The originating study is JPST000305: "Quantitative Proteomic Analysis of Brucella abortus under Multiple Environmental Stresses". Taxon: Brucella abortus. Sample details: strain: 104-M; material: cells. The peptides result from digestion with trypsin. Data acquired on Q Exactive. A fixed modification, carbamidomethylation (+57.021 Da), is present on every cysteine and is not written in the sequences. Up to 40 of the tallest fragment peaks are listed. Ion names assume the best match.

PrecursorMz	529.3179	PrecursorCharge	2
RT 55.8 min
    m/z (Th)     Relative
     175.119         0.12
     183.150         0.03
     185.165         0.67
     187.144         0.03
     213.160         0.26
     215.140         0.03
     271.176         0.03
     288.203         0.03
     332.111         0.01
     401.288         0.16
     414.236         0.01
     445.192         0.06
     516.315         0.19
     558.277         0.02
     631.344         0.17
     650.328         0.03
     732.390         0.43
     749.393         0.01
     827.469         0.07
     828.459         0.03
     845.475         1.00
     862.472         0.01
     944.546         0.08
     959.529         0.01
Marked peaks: y7 (845.475); a2 (185.165); y6 (732.390); b2 (213.160); y4 (516.315); y5 (631.344); y3 (401.288); y1 (175.119); y8 (944.546); y7-H2O (827.469); LTDD internal (445.192); y2 (288.203); LT internal (215.140); LT-CO internal (187.144); y2-NH3 (271.176); TDD internal (332.111); y7-H2O++ (414.236)
ID: LVLTDDLIR
Confidence: confident
Modifications: none; Elemental formula: C47H84N12O15; Theoretical neutral mass: 1056.6179 Da; Explained intensity: 96%; Protein: Ribosome maturation factor RimP (rimP, Q57AA3); Protein positions: 176-184; Protein's organism: Brucella abortus; Stretches of unproven order: none